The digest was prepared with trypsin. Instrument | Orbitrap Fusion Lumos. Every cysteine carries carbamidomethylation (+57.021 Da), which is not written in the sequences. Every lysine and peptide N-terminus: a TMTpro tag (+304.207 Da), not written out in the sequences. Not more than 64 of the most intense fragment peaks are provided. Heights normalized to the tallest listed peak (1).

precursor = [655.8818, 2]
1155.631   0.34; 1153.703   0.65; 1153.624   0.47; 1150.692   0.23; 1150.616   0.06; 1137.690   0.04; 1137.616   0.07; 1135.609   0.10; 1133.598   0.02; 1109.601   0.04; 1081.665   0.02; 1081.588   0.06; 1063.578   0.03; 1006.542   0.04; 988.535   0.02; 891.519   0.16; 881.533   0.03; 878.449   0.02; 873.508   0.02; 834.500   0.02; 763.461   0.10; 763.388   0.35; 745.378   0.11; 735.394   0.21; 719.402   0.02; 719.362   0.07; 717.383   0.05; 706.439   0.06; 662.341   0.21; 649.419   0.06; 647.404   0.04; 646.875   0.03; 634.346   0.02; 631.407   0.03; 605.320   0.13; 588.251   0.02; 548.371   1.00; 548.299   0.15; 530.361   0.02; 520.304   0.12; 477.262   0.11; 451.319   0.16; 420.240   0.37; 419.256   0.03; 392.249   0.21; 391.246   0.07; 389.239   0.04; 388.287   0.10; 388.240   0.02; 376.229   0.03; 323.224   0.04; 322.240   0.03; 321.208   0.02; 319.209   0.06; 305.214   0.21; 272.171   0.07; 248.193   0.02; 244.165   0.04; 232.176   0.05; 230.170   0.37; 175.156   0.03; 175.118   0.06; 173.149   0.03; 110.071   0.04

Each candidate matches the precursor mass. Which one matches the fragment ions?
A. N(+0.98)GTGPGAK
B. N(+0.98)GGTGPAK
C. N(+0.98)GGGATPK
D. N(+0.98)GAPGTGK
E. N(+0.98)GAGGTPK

Answer: E
b and y ions that find a matching peak: 5 for A, 6 for B, 10 for C, 7 for D and 13 for E.

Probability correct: 99%
Identified fragments: 305.214 [tag ion], 392.249 [a1], 420.240 [b1], 451.319 [y1], 477.262 [b2], 520.304 [a3], 530.361 [y2-H2O], 548.299 [b3], 548.371 [y2], 605.320 [b4], 631.407 [y3-H2O], 634.346 [a5], 646.875 [p-H2O^2], 649.419 [y3], 662.341 [b5], 706.439 [y4], 735.394 [a6], 745.378 [b6-H2O], 763.388 [b6], 763.461 [y5], 834.500 [y6], 873.508 [y7-H2O], 891.519 [y7]